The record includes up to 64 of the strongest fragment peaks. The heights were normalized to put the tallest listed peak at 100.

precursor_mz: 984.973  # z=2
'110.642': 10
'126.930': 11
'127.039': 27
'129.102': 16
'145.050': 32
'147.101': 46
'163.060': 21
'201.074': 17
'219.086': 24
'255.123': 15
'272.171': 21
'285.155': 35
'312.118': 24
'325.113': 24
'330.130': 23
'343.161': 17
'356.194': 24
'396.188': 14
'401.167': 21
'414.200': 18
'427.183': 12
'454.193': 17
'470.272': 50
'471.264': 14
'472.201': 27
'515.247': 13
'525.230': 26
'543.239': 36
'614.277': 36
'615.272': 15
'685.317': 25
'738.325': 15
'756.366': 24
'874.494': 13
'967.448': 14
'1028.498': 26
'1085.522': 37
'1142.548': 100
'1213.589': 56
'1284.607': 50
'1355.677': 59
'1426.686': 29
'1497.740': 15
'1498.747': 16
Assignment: EEAAAAAAAAGGGGSASAQPTPR
Match confidence: 99%
Mods: none
Formula: C79H129N27O32
Calculated monoisotopic mass: 1967.9297 Da
Cleavages seen: 12 of 22
Source protein: Deleted in lung and esophageal cancer protein 1 Ig-like domain-containing protein (CHLRE_06g296850v5, A0A2K3DQM4)
Species: Chlamydomonas reinhardtii
Measured neutral mass: 1967.931 Da
Order not fixed by the main ion series: E1-A3, G13-Q19, P20-T21, P22-R23
Interpreted peaks: y_13 at 1142.548, y_16 at 1355.677, y_14 at 1213.589, y_4 at 470.272, y_15 at 1284.607, y_12 at 1085.522, b_6 at 543.239, b_7 at 614.277, internal AAAA at 285.155, y_17 at 1426.686, b_5 at 472.201, y_11 at 1028.498, b_6-H2O at 525.230, b_8 at 685.317, b_9 at 756.366, y_3-NH3 at 356.194, b_3-H2O at 312.118, b_3 at 330.130, y_2 at 272.171, b_4 at 401.167, b_5-H2O at 454.193, internal EAAA at 343.161, y_18 iso1 at 1498.747, y_18 at 1497.740, a_6 at 515.247

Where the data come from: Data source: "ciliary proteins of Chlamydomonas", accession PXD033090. This sample is of Chlamydomonas reinhardtii origin. Sample conditions: strain: 21gr (CC-1690, mt+); genotype: wild type; material: cilia. The protease used was trypsin. MS/MS on Q Exactive HF, fragmentation by HCD.